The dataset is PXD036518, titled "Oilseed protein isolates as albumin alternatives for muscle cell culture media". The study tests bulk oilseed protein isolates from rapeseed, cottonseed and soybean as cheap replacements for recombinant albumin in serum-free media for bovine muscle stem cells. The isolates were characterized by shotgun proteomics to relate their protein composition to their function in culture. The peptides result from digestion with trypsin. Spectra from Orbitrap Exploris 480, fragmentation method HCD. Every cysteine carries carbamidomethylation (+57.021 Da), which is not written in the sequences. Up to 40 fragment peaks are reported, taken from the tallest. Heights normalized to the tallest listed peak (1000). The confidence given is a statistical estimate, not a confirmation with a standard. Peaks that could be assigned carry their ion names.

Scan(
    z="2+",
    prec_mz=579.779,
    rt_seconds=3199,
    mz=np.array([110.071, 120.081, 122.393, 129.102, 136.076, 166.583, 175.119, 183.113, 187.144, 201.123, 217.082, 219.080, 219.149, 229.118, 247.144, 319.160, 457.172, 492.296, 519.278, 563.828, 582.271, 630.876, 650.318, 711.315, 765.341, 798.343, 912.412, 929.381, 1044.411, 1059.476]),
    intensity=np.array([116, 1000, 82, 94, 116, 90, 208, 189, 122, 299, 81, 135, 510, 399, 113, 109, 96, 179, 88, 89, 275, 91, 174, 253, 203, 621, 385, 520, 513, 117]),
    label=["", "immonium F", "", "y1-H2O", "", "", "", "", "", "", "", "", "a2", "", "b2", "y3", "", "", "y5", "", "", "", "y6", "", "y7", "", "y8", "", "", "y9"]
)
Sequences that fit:
  VFFDMTVDGK [very high]
PTMs: none | Elemental formula: C53H79N11O16S | Theoretical neutral mass: 1157.5427 Da | Share of listed intensity explained: 38% | Precursor neutral mass: 1157.543 Da